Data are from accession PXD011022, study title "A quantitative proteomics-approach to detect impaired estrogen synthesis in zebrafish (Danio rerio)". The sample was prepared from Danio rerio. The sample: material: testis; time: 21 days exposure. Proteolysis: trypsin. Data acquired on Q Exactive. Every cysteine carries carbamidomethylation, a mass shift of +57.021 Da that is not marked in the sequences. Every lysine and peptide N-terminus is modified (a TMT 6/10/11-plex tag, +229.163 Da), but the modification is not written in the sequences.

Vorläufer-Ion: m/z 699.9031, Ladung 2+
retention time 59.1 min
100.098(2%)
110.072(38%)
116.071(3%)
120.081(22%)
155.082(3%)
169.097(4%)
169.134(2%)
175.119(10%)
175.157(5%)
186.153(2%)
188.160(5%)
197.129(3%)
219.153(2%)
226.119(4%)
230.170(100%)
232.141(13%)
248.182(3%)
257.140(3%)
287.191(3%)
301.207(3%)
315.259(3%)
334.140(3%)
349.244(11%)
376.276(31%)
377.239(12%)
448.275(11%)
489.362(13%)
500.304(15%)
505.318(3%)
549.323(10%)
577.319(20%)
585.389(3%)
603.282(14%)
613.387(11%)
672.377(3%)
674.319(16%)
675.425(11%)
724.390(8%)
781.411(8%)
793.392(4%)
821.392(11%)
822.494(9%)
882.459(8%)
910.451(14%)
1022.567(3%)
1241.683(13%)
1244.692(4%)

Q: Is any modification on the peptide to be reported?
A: None.

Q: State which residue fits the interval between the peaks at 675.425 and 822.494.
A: The difference is 147.069, which corresponds to phenylalanine (F), residue mass 147.068.

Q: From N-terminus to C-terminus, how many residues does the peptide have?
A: 8 residues in total.

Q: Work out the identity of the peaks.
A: y1 +K 376.28, y2 +I 489.36, y4 +GE 675.43, y5 +F 822.49, y7 +AE 1022.57, b1 +F 377.24, b2 +A 448.28, b3 +E 577.32, b4 +F 724.39, b5 +G 781.41, b6 +E 910.45, a1 349.24, a3 549.32, a6 882.46, internal-EFG 334.14, imm. F 120.08, intact tag 230.17

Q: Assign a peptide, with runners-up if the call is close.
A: FAEFGEIK, 99%

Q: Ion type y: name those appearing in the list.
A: y1, y2, y4, y5 and y7.